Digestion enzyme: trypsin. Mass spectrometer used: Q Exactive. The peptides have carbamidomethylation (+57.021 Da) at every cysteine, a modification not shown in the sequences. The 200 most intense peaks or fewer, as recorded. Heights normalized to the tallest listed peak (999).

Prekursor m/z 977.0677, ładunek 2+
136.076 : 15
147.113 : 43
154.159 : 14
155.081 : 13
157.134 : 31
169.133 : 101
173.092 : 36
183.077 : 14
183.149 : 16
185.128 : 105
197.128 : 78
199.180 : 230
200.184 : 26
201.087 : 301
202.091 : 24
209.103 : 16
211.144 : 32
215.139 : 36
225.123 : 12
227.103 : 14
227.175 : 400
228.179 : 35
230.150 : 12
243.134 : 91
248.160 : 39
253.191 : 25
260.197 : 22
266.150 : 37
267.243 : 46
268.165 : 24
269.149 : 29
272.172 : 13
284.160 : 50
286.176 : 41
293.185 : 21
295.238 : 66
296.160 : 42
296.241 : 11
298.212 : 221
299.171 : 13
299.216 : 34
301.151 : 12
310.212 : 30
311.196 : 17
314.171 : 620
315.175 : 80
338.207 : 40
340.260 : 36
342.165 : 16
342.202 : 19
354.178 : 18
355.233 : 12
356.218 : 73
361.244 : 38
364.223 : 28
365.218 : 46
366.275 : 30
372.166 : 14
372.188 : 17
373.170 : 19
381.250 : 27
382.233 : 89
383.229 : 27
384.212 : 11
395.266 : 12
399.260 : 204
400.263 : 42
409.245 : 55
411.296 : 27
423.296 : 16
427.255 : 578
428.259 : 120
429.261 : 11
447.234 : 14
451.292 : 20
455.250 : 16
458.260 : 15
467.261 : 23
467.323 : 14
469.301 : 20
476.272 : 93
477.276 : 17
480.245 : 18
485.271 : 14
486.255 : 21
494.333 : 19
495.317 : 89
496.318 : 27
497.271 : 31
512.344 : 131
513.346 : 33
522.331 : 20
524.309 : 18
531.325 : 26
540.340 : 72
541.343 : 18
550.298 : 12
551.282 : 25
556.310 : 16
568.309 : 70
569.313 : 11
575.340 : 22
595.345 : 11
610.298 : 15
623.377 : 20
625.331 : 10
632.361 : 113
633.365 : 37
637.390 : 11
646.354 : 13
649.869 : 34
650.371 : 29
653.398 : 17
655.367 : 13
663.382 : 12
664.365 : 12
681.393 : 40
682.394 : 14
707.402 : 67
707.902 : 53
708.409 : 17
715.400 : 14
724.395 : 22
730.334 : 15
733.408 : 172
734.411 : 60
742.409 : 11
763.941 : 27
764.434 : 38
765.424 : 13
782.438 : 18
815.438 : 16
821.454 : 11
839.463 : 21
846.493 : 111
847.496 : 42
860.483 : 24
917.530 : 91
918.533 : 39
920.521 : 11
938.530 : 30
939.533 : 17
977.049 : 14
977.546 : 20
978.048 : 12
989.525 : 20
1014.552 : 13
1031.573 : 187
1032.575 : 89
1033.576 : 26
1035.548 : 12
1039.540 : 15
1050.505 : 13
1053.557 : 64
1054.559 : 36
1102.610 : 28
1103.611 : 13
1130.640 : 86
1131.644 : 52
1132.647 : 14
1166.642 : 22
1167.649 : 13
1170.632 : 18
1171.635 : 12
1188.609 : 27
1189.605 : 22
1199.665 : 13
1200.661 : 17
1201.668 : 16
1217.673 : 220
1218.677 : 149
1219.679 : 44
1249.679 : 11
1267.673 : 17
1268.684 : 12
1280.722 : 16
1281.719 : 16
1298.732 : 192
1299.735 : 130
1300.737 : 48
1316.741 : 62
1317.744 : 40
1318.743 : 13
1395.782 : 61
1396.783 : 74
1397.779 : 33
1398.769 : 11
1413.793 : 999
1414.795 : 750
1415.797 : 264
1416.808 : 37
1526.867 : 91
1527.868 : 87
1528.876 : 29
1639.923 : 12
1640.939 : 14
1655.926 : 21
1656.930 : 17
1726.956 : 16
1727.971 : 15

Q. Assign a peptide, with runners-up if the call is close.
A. {"LLAELPVSVNALTGVDLTK": "near certain"}

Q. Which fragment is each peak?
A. 147.113 (y1), 157.134 (LA-CO internal), 169.133 (PV-CO internal), 173.092 (AE-CO internal), 183.077 (AE-H2O internal), 183.149 (LP-CO internal), 185.128 (LA internal), 197.128 (PV internal), 199.180 (a2), 200.184 (a2 isotope), 201.087 (AE internal), 202.091 (AE internal isotope), 211.144 (LP internal), 215.139 (LT internal), 225.123 (EL-H2O internal), 227.175 (b2), 228.179 (b2 isotope), 230.150 (y2-H2O), 243.134 (EL internal), 248.160 (y2), 266.150 (PVS-H2O internal), 268.165 (VSV-H2O internal), 284.160 (PVS internal), 286.176 (VSV internal), 296.160 (LAE-H2O internal), 298.212 (b3), 299.171 (NAL internal), 299.216 (b3 isotope), 301.151 (SVN internal), 310.212 (LPV internal), 314.171 (LAE internal), 315.175 (LAE internal isotope), 361.244 (y3), 372.188 (SVNA internal), 373.170 (TGVD internal), 383.229 (PVSV internal), 399.260 (a4), 400.263 (a4 isotope), 409.245 (b4-H2O), 427.255 (b4), 428.259 (b4 isotope), 429.261 (b4 2nd isotope), 458.260 (y4-H2O), 476.272 (y4), 477.276 (y4 isotope), 497.271 (PVSVN internal), 512.344 (a5), 513.346 (a5 isotope), 522.331 (b5-H2O), 540.340 (b5), 541.343 (b5 isotope), 568.309 (PVSVNA internal), 569.313 (PVSVNA internal isotope), 575.340 (y5), 632.361 (y6), 633.365 (y6 isotope), 637.390 (b6), 649.869 (y13-H2O^2+), 650.371 (y13-H2O^2+ isotope), 707.402 (y14^2+), 707.902 (y14^2+ isotope), 708.409 (y14^2+ 2nd isotope), 715.400 (y7-H2O), 733.408 (y7), 734.411 (y7 isotope), 763.941 (y15^2+), 846.493 (y8), 847.496 (y8 isotope), 917.530 (y9), 918.533 (y9 isotope), 920.521 (y18^2+), 1014.552 (y10-NH3), 1031.573 (y10), 1032.575 (y10 isotope), 1033.576 (y10 2nd isotope), 1130.640 (y11), 1131.644 (y11 isotope), 1132.647 (y11 2nd isotope), 1199.665 (y12-H2O), 1200.661 (y12-H2O isotope), 1201.668 (y12-H2O 2nd isotope), 1217.673 (y12), 1218.677 (y12 isotope), 1219.679 (y12 2nd isotope), 1298.732 (y13-H2O), 1299.735 (y13-H2O isotope), 1300.737 (y13-H2O 2nd isotope), 1316.741 (y13), 1317.744 (y13 isotope), 1318.743 (y13 2nd isotope), 1395.782 (y14-H2O), 1396.783 (y14-H2O isotope), 1397.779 (y14-H2O 2nd isotope), 1413.793 (y14), 1414.795 (y14 isotope), 1415.797 (y14 2nd isotope), 1416.808 (y14 3rd isotope), 1526.867 (y15), 1527.868 (y15 isotope), 1528.876 (y15 2nd isotope), 1655.926 (y16), 1656.930 (y16 isotope), 1726.956 (y17), 1727.971 (y17 isotope)
Probable co-eluting peptide: AHYMVQPLAFHTPDCNCQGFIDLPEFPFGLEPR, charge 4, m/z 976.71; its peaks: 209.103 (b2), 272.172 (y2), 372.166 (b3), 730.334 (b6), 815.438 (y7), 1188.609 (y10)